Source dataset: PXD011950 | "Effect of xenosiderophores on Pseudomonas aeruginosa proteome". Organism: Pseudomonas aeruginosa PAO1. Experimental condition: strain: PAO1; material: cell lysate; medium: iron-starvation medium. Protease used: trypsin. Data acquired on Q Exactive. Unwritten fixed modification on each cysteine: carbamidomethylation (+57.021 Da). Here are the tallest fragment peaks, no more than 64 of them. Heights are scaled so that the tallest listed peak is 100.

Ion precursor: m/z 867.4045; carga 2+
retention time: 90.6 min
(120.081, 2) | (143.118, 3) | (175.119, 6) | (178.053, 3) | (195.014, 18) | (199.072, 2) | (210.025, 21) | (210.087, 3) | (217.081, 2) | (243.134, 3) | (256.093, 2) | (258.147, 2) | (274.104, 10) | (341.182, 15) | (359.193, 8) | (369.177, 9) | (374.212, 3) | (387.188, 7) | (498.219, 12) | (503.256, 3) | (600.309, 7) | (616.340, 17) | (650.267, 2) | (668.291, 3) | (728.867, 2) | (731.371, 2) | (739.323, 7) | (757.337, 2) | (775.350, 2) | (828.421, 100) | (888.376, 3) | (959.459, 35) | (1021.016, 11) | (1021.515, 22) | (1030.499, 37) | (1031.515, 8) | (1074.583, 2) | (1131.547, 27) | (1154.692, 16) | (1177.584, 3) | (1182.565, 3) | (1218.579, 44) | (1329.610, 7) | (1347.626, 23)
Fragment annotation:
mz,ion
175.119,y1 +R
374.212,y3 +QA
503.256,y4 +E
616.340,y5 +L
731.371,y6 +D
828.421,y7 +P
959.459,y8 +M
1030.499,y9 +A
1131.547,y10 +T
1218.579,y11 +S
1347.626,y12 +E
217.081,b2 +ES
274.104,b3 +G
387.188,b4 +L
775.350,b8
1329.610,y12-H2O
199.072,b2-H2O
256.093,b3-H2O
369.177,b4-H2O
498.219,b5-H2O
757.337,b8-H2O
888.376,b9-H2O
359.193,a4
243.134,LE internal
258.147,SGL internal
Putative peptide: ESGLESTAMPDLEQAR
Estimated confidence: 0.99
Could also be: none in contention
Formula: C70H116N20O29S
Monoisotopic mass: 1732.7938 Da
Matched intensity: 71%
Cleavages seen: 13 of 15
Source protein: 2-dehydropantoate 2-reductase (PA1752, Q9I2Y5)
Residues: 178-193
Neutral mass: 1732.794 Da
Order not shown by the fragments: E1-S2, Q14-A15